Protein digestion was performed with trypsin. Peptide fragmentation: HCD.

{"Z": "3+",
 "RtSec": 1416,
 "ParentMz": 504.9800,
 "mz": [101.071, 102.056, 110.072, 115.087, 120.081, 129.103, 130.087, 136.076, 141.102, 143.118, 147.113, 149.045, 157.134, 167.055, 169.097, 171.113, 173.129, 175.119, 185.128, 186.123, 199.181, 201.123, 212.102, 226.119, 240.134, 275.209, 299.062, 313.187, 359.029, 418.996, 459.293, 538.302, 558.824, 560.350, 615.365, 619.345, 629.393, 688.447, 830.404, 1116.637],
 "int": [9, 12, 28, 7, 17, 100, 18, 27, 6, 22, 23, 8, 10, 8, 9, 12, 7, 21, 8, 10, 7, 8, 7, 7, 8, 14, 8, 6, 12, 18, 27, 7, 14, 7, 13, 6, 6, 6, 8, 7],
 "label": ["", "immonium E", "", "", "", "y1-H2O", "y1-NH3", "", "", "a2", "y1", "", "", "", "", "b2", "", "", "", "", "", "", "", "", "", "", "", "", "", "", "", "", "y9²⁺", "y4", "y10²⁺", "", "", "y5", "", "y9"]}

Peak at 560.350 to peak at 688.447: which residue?
The spacing comes out at 128.097. That corresponds to lysine (K), residue mass 128.095.

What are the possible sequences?
1) VAILAELDKEKRK (confidence 0.90)

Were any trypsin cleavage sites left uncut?
3 (after K9, K11 and R12).